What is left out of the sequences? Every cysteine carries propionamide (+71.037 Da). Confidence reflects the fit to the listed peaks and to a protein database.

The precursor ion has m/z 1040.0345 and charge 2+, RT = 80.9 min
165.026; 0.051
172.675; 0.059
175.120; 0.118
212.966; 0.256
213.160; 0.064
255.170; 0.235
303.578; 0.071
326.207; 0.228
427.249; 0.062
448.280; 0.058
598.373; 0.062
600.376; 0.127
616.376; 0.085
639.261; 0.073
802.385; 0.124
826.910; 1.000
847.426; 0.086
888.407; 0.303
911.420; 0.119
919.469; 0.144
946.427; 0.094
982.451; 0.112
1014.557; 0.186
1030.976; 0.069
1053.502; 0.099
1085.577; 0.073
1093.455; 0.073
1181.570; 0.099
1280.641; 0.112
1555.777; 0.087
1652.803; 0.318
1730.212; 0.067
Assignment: [Formyl]-ILATPPEEDAPSVDITNIR
Chance of being right: 40%
Observed mass: 2078.054 Da
Peak annotations: {"175.120": "y(1)", "255.170": "b(2)", "326.207": "b(3)", "427.249": "b(4)", "598.373": "y(5)-18", "616.376": "y(5)", "639.261": "internal PPEEDA", "826.910": "y(15)^2+", "1014.557": "y(9)", "1085.577": "y(10)", "1555.777": "y(14)", "1652.803": "y(15)"}

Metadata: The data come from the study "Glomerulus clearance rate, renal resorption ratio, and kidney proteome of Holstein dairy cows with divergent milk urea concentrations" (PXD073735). Source organism: Bos taurus. The sample: strain: German Holstein; material: kidney cortex and medulla; medium: total mixed ration, 15% crude protein. Digestion was done with trypsin. Instrument for these spectra: Q Exactive HF.